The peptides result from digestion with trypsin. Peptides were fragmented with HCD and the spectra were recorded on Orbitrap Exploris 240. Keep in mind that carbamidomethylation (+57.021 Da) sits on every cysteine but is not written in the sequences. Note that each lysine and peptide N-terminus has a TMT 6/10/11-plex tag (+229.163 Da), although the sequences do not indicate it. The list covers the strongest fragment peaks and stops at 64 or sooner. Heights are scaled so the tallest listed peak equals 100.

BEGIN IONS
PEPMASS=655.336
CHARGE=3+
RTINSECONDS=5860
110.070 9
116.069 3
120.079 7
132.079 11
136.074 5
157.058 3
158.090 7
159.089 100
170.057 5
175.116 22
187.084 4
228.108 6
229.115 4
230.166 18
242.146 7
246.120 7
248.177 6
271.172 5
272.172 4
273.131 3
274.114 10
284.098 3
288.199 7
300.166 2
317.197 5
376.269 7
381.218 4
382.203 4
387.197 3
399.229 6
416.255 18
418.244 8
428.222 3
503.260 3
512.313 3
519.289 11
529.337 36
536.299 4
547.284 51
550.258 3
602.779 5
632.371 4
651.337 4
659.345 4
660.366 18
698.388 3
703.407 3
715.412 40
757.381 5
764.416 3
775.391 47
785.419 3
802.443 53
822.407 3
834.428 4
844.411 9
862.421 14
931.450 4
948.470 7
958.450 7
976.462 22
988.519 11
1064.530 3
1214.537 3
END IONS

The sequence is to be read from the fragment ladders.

The precursor's neutral mass is 1962.986 Da, given m/z 655.336 and charge 3+.

y series (read from the C-terminus; start 19.018, water plus a proton):
y1 175.116: +156.098 = R
y2 288.199: +113.083 = L/I
y3 416.255: +128.056 = Q
y4 529.337: +113.082 = L/I
y5 715.412: +186.075 = W
y6 802.443: +87.031 = S
y7 988.519: +186.076 = W
Gap between the last y ion and the whole peptide (MH+): 975.47 = an unresolved gap

b series | from N-terminus | start H+ (1.007):
b1 317.197: +316.190 = S with the terminal +229.16
b2 418.244: +101.047 = T
b3 547.284: +129.040 = E
b4 660.366: +113.082 = L/I
b5 775.391: +115.025 = D
b6 862.421: +87.030 = S
b7 976.462: +114.041 = N

The matching peptide is STELDSNWSWLQLR; 1963.000 Da is its calculated mass. Telling L from I takes more than these masses.

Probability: 90%
Peaks accounted for: [(159.089, "imm W"), (802.443, "y6"), (547.284, "b3"), (775.391, "b5"), (715.412, "y5"), (529.337, "y4"), (175.116, "y1"), (976.462, "b7"), (230.166, "tag ion"), (416.255, "y3"), (660.366, "b4"), (862.421, "b6"), (519.289, "a3"), (988.519, "y7"), (274.114, "internal WS"), (844.411, "b6-H2O"), (418.244, "b2"), (288.199, "y2"), (246.120, "internal WS-CO"), (242.146, "internal LQ"), (158.090, "y1-NH3"), (948.470, "a7"), (958.450, "b7-H2O"), (399.229, "y3-NH3"), (271.172, "y2-NH3"), (317.197, "b1"), (757.381, "b5-H2O"), (632.371, "a4"), (272.172, "internal WL-CO"), (834.428, "a6"), (229.115, "internal LD"), (698.388, "y5-NH3"), (387.197, "internal SWL"), (785.419, "y6-NH3"), (512.313, "y4-NH3"), (428.222, "internal WLQ"), (300.166, "internal WL")]